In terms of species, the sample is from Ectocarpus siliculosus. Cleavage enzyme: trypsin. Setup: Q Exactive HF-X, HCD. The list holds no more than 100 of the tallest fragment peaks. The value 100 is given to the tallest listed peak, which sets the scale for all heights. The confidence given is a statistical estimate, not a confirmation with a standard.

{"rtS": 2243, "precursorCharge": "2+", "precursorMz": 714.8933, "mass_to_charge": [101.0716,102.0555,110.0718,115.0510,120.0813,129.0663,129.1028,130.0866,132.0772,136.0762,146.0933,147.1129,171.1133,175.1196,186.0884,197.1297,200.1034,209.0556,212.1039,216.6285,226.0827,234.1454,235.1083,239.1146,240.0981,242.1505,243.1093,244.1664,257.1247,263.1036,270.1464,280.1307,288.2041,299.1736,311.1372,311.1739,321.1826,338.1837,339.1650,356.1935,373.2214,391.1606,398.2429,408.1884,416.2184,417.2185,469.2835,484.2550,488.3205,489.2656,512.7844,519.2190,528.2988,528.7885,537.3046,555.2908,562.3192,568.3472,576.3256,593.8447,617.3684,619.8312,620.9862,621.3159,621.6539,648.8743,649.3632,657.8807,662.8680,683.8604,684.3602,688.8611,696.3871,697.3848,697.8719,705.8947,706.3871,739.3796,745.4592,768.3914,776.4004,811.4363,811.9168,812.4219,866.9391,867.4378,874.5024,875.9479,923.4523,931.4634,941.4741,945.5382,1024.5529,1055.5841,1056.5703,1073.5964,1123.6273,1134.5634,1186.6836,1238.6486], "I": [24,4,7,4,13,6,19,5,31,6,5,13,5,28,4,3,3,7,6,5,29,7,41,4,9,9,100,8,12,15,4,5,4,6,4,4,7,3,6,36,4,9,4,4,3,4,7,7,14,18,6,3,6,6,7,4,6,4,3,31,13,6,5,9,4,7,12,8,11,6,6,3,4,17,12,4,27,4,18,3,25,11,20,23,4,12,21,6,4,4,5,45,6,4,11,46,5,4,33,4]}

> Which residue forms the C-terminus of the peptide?
R (arginine).

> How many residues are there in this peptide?
The peptide has 12 residues.

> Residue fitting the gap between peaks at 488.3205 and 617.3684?
Subtraction gives 129.0479, which matches the residue mass of glutamate (E) (129.0426).

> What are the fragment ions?
101.0716 is immonium Q; 102.0555 is immonium E; 175.1196 is y1; 200.1034 is internal QA; 226.0827 is b2-NH3; 242.1505 is internal QL; 243.1093 is b2; 288.2041 is y2; 338.1837 is b3-H2O; 339.1650 is b3-NH3; 356.1935 is b3; 484.2550 is b4; 488.3205 is y4; 528.2988 is y9-H2O²⁺; 528.7885 is y9-NH3²⁺; 537.3046 is y9²⁺; 555.2908 is b5; 593.8447 is y10²⁺; 617.3684 is y5; 648.8743 is y11-H2O²⁺; 649.3632 is y11-NH3²⁺; 657.8807 is y11²⁺; 705.8947 is precursor-H2O²⁺; 706.3871 is precursor-NH3²⁺; 745.4592 is y6; 812.4219 is b7; 874.5024 is y7; 923.4523 is b8-H2O; 941.4741 is b8; 945.5382 is y8; 1055.5841 is y9-H2O; 1056.5703 is y9-NH3; 1073.5964 is y9; 1186.6836 is y10

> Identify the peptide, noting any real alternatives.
{"NQLQAEKESLLR": "almost certain"}

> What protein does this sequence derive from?
Uncharacterized protein (Esi_0008_0044, D7G6V9), residues 82 to 93.

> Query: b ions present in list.
b2, b3, b4, b5, b7 and b8.

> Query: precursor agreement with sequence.
A theoretical m/z of 714.8939 puts the error at -0.8 ppm.

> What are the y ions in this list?
y1, y2, y4, y5, y6, y7, y8, y9, y10 and y11.